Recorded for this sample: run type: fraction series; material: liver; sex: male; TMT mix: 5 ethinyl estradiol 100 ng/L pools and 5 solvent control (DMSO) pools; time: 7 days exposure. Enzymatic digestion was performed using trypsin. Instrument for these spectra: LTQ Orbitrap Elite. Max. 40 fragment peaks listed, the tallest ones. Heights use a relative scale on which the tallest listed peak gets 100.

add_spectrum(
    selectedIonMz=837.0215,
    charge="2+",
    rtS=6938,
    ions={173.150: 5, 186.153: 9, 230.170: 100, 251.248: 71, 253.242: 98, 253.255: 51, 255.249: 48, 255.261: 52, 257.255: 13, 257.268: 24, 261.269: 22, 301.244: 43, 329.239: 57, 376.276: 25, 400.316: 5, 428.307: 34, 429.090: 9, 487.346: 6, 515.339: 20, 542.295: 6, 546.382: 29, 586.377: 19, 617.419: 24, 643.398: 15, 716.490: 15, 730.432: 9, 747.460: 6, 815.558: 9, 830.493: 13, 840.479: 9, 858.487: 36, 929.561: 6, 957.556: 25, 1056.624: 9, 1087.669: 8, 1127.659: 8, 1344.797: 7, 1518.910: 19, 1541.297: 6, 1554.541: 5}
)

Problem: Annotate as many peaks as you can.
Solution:
376.276,y1 +K[TMT6plex]
546.382,y3 +GL
617.419,y4 +A
716.490,y5 +V
815.558,y6 +V
1087.669,y9 +GSQ
1344.797,y12 +VSA
329.239,b1 +[TMT6plex]-V
428.307,b2 +V
515.339,b3 +S
586.377,b4 +A
643.398,b5 +G
730.432,b6 +S
858.487,b7 +Q
957.556,b8 +V
1056.624,b9 +V
1127.659,b10 +A
840.479,b7-18
301.244,a1
400.316,a2
487.346,a3
830.493,a7
929.561,a8
230.170,intact tag

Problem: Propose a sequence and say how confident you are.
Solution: [TMT6plex]-VVSAGSQVVAGLK[TMT6plex] [99%]

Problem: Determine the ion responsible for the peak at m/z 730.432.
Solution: Ion b6 is the peak at m/z 730.432: the first 6 residues (VVSAGS), charge 1+.

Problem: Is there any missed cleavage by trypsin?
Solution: None were missed.